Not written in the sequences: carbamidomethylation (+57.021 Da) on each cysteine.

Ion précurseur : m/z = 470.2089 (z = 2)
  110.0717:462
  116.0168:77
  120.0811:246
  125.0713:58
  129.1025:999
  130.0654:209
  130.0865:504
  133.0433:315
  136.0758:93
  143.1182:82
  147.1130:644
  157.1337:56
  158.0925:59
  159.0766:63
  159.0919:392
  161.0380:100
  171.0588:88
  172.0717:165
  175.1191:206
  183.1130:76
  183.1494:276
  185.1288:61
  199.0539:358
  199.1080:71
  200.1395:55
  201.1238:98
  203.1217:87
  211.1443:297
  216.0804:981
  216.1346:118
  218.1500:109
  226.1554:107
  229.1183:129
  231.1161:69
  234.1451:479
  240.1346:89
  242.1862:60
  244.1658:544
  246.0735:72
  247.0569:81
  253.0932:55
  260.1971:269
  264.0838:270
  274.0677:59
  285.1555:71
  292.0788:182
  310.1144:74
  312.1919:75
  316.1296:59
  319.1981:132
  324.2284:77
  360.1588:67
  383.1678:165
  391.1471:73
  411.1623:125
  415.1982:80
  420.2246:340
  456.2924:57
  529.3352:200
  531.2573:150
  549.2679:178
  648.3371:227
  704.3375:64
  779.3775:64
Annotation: 129.1025 -> y1-H2O; 130.0865 -> y1-NH3; 133.0433 -> a1; 147.1130 -> y1; 159.0919 -> imm W; 216.1346 -> y2-H2O; 234.1451 -> y2; 264.0838 -> a2; 274.0677 -> b2-H2O; 292.0788 -> b2; 360.1588 -> internal-MVE; 391.1471 -> b3; 415.1982 -> internal-VEW; 420.2246 -> y3; 531.2573 -> y4-H2O; 549.2679 -> y4; 648.3371 -> y5; 779.3775 -> y6
Proposed sequence: CMVEWSK
ID confidence: 0.99
Modifications: only the fixed ones
Order not shown by the fragments: none

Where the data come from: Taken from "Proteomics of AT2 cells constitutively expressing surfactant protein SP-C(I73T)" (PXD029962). The biological source of the sample is Mus musculus. AT2 cells isolated, proteins extracted by MPLEx, reduced, alkylated, trypsin digested, C18 desalted; nanoLC (70 cm C18) on Q Exactive HF-X, data-dependent HCD, label-free. Conditions of this sample: strain: C57BL/6J; material: isolated lung alveolar type 2 cells; genotype: Sftpc I73T knock-in with Emc3 deletion in AT2 cells (I73T/CreERT;Emc3 flox/flox). The sample was digested using trypsin. Fragmented using HCD.